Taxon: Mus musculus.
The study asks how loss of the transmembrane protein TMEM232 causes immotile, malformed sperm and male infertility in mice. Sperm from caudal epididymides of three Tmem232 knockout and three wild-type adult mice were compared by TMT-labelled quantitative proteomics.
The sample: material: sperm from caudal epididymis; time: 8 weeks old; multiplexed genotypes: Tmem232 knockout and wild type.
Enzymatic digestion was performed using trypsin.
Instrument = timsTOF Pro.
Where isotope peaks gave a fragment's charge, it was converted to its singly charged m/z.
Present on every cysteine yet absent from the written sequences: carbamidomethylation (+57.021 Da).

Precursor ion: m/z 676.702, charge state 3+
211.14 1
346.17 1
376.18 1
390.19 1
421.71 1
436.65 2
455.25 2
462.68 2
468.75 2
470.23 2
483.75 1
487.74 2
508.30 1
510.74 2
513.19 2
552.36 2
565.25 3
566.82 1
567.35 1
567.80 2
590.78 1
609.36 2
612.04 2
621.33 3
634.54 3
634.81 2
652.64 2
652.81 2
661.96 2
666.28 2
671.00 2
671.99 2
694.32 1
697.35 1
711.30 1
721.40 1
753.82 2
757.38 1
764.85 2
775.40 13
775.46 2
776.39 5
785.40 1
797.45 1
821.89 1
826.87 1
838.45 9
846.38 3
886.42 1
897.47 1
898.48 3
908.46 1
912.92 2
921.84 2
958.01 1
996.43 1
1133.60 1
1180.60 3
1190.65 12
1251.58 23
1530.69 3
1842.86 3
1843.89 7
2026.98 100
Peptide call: LPKPELCPPVLYTLMTR 90%
PTMs: only the fixed ones
Molecular formula: C93H154N22O24S2
Monoisotopic mass: 2027.0948 Da
Explained intensity: 11%
Taxon: Mus musculus
Neutral mass: 2027.084 Da
Ions assigned: 1190.65 is y10, 838.45 is b7, 621.33 is y5, 211.14 is b2, 958.01 is y16(2+), 897.47 is y7